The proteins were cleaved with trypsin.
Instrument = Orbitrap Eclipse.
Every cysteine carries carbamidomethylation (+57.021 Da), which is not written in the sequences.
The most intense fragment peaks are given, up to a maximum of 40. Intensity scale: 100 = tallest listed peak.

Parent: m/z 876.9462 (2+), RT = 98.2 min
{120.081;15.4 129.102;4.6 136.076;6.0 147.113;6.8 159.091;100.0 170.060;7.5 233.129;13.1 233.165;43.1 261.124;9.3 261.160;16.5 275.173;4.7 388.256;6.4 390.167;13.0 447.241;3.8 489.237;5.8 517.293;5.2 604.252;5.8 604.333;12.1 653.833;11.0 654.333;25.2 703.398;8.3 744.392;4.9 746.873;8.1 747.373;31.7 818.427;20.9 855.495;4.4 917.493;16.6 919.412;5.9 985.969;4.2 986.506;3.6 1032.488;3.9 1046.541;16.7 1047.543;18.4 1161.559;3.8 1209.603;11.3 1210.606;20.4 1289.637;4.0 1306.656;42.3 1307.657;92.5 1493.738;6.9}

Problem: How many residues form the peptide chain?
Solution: Its length is 14 residues.

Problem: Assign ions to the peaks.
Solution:
mz,ion
120.081,immonium F
129.102,y1-H2O
136.076,immonium Y
147.113,y1
159.091,immonium W
233.129,int(PY-CO)
233.165,a2
261.124,int(PY)
261.160,b2
275.173,y2
388.256,y3
390.167,int(PYE)
447.241,b3
489.237,int(PYEV)
517.293,y4
604.333,y5
653.833,y11 2+
703.398,y6
746.873,y12 2+
818.427,y7
917.493,y8
1032.488,b8-H2O
1046.541,y9
1047.543,y9 iso1
1209.603,y10
1289.637,y11-NH3
1306.656,y11

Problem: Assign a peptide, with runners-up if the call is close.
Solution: FIWPYEVDVSELQK
Probability: 99%
Not ruled out: none close

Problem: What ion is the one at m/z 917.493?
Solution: At m/z 917.493 the ion is y8, which denotes the last 8 residues (VDVSELQK), charge 1+.